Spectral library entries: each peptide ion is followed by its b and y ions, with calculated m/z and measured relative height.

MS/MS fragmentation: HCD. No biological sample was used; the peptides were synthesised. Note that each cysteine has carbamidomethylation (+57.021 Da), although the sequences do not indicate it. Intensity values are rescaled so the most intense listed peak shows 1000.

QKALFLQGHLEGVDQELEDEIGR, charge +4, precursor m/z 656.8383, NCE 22
175.119 / 20 = y1
232.140 / 200 = y2
345.224 / 130 = y3
359.672 / 30 = y6^2
416.214 / 160 = y7^2
474.267 / 110 = y4
480.735 / 20 = y8^2
512.944 / 70 = b14^3
544.765 / 10 = y9^2
555.630 / 110 = b15^3
589.294 / 610 = y5
598.644 / 290 = b16^3
602.278 / 20 = y10^2
633.354 / 30 = b11^2
636.339 / 100 = b17^3
661.864 / 50 = b12^2
679.353 / 40 = b18^3
711.399 / 370 = b13^2
717.695 / 30 = b19^3
718.337 / 870 = y6
760.710 / 30 = b20^3
768.912 / 270 = b14^2
831.421 / 350 = y7
832.941 / 350 = b15^2
897.463 / 1000 = b16^2
954.005 / 140 = b17^2
960.463 / 90 = y8
1018.526 / 30 = b18^2
1140.561 / 30 = b20^2

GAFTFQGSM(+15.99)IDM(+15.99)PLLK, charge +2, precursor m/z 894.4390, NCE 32
129.066 / 50 = b2
147.113 / 240 = y1
260.197 / 300 = y2
276.134 / 730 = b3
373.281 / 60 = y3
377.182 / 740 = b4
470.334 / 1000 = y4
496.761 / 20 = y8^2
524.250 / 170 = b5
617.369 / 440 = y5
632.817 / 90 = y11^2
652.309 / 60 = b6
706.352 / 70 = y12^2
709.330 / 30 = b7
732.396 / 300 = y6
756.875 / 10 = y13^2
796.362 / 30 = b8
845.480 / 210 = y7
943.398 / 20 = b9
992.516 / 130 = y8
1079.547 / 170 = y9
1136.569 / 710 = y10
1171.509 / 20 = b11
1264.628 / 180 = y11
1318.544 / 20 = b12
1411.696 / 130 = y12
1512.744 / 40 = y13

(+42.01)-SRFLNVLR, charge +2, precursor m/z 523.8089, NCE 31
175.119 / 1000 = y1
273.655 / 10 = b4^2
286.151 / 180 = b2
288.203 / 170 = y2
330.677 / 40 = b5^2
380.211 / 40 = b6^2
381.237 / 20 = y6^2
387.271 / 120 = y3
433.219 / 50 = b3
459.288 / 60 = y7^2
501.314 / 320 = y4
546.303 / 80 = b4
614.398 / 220 = y5
660.346 / 240 = b5
759.415 / 310 = b6
761.467 / 280 = y6
872.499 / 360 = b7